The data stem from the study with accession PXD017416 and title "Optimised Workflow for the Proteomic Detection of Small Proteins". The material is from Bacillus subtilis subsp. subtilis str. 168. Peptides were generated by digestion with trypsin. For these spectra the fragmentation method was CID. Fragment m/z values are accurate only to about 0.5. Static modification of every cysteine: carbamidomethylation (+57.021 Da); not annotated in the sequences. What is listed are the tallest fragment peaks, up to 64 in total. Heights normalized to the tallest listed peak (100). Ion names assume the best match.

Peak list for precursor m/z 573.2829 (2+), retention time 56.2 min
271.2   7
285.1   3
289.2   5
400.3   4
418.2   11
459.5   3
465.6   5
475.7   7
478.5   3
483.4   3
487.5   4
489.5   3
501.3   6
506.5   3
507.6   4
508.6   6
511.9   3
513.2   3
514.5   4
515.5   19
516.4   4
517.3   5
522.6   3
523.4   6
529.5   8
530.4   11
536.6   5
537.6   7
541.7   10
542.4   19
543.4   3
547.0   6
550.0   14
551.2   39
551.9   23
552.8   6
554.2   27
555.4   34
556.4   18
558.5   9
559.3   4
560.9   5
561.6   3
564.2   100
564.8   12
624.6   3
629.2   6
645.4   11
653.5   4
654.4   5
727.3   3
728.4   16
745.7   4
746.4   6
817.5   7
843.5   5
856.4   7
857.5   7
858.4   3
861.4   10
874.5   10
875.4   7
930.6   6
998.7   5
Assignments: 289.2 [y(2) +NR] | 418.2 [y(3) +E] | 517.3 [y(4) +V] | 645.4 [y(6) +AG] | 746.4 [y(7) +T] | 861.4 [y(8) +D] | 285.1 [b(3) +(+43.01)-GAL] | 501.3 [b(5) +DT] | 728.4 [b(8) +AGV] | 857.5 [b(9) +E] | 271.2 [y(2)-H2O] | 843.5 [y(8)-H2O] | 554.2 [b(6)-H2O] | 564.2 [p-H2O++] | 858.4 [b(9) isotope]
Possible peptides:
* (+43.01)-GALDTAGVENR (fairly high, 90%)
Modified residues: carbamylation on the N-terminus; Elemental formula: C45H76N16O19; Theoretical neutral mass: 1144.5473 Da; Error: +3.5 ppm; Protein: Small ribosomal subunit protein uS12 (rpsL, P21472); Position in protein: 113-123; Organism: Bacillus subtilis; Stretches of unproven order: G1-L3, A6-G7, N10-R11